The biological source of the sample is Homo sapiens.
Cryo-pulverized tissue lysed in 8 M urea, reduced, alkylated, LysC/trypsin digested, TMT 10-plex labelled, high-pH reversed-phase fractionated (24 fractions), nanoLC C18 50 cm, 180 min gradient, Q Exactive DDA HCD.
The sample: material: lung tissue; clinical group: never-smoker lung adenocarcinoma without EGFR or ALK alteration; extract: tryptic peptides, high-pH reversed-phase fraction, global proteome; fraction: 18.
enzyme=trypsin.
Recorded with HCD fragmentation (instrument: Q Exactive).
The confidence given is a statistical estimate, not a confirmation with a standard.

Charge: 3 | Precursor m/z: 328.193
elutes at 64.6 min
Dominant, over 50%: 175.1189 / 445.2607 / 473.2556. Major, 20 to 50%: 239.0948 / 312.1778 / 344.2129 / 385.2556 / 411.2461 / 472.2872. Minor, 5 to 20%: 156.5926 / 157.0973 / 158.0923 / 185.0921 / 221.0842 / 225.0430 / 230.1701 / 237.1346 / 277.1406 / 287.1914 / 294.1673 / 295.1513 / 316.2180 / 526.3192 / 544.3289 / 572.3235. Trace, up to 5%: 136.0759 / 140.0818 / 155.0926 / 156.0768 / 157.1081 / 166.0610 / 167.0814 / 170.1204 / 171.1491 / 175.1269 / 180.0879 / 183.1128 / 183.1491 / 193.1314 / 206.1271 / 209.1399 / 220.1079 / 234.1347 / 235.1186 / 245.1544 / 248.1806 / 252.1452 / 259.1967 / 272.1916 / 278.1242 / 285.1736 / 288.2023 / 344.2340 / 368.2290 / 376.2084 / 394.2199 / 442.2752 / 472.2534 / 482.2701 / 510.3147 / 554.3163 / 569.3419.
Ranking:
1. (tmt)-GGEVVHR | 99%
Elemental formula: C39[13C]4H72N13[15N]O12 | Bond coverage: 6 of 6 | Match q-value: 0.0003 | Species: Homo sapiens | Order not shown by the fragments: none
Explained peaks: 175.1189: y1; 312.1778: y2; 156.5926: y2^2; 411.2461: y3; 206.1271: y3^2; 510.3147: y4; 287.1914: b1; 344.2129: b2; 473.2556: b3; 572.3235: b4; 157.1081: y1-18; 158.0923: y1-17; 294.1673: y2-18; 295.1513: y2-17; 394.2199: y3-17; 554.3163: b4-18; 259.1967: a1; 316.2180: a2; 445.2607: a3; 544.3289: a4; 209.1399: int(VH-28); 237.1346: int(VH); 230.1701: intact tag